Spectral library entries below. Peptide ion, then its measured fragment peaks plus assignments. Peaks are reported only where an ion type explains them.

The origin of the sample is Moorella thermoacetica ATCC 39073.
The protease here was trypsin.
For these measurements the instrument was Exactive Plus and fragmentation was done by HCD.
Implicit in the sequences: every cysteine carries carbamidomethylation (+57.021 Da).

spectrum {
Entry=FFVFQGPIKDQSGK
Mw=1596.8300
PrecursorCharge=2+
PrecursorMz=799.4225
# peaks
m/z 120.081 intensidad 0.62 imm. F
m/z 129.102 intensidad 0.53 y1-H2O
m/z 130.086 intensidad 0.13 y1-NH3
m/z 147.113 intensidad 0.24 y1
m/z 204.134 intensidad 0.13 y2
m/z 219.149 intensidad 0.11 int(FV-CO)
m/z 247.144 intensidad 0.11 int(FV)
m/z 267.149 intensidad 0.60 a2
m/z 276.131 intensidad 0.13 int(FQ)
m/z 291.166 intensidad 0.13 y3
m/z 295.143 intensidad 1.00 b2
m/z 394.212 intensidad 0.39 b3
m/z 419.225 intensidad 0.12 y4
m/z 534.251 intensidad 0.16 y5
m/z 602.819 intensidad 0.28 y11 2+
m/z 652.355 intensidad 0.19 y12 2+
m/z 662.347 intensidad 0.18 y6
m/z 872.485 intensidad 0.27 y8
m/z 929.504 intensidad 0.69 y9
m/z 1039.544 intensidad 0.11 y10-H2O
m/z 1040.537 intensidad 0.30 y10-NH3
m/z 1204.629 intensidad 0.34 y11
m/z 1303.701 intensidad 0.14 y12
}
ID confidence: confident

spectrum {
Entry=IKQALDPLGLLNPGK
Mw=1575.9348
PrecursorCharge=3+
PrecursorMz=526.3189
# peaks
m/z 129.102 intensidad 0.45 y1-H2O
m/z 130.086 intensidad 0.09 y1-NH3
m/z 147.113 intensidad 0.14 y1
m/z 204.134 intensidad 0.11 y2
m/z 268.165 intensidad 0.06 int(PLG)
m/z 283.176 intensidad 0.08 y3-H2O
m/z 301.187 intensidad 1.00 y3
m/z 398.201 intensidad 0.11 y4-NH3
m/z 415.229 intensidad 0.26 y4
m/z 428.214 intensidad 0.07 int(QALD)
m/z 441.283 intensidad 0.07 b4
m/z 454.781 intensidad 0.08 y9 2+
m/z 528.314 intensidad 0.27 y5
m/z 554.366 intensidad 0.15 b5
m/z 641.399 intensidad 0.09 y6
m/z 651.383 intensidad 0.14 b6-H2O
m/z 669.393 intensidad 0.31 b6
m/z 698.418 intensidad 0.80 y7
m/z 766.444 intensidad 0.08 b7
m/z 811.497 intensidad 0.11 y8
m/z 908.557 intensidad 0.06 y9
m/z 936.547 intensidad 0.07 b9
}
ID confidence: confident

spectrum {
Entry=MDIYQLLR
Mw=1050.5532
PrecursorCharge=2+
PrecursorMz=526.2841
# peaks
m/z 84.045 intensidad 0.07 imm. Q-NH3
m/z 86.097 intensidad 1.00 imm. L/I
m/z 101.071 intensidad 0.05 imm. Q
m/z 104.053 intensidad 0.27 imm. M
m/z 112.087 intensidad 0.02 imm. R-NH3
m/z 136.076 intensidad 0.22 imm. Y
m/z 158.092 intensidad 0.02 y1-NH3
m/z 175.119 intensidad 0.18 y1
m/z 219.079 intensidad 0.09 a2
m/z 247.074 intensidad 0.24 b2
m/z 288.203 intensidad 0.04 y2
m/z 292.128 intensidad 0.03 int(YQ)
m/z 360.158 intensidad 0.05 b3
m/z 401.287 intensidad 0.07 y3
m/z 405.212 intensidad 0.02 int(IYQ)
m/z 512.318 intensidad 0.02 y4-NH3
m/z 529.346 intensidad 0.15 y4
m/z 692.407 intensidad 0.32 y5
m/z 805.490 intensidad 0.16 y6
m/z 920.519 intensidad 0.15 y7
}
ID confidence: confident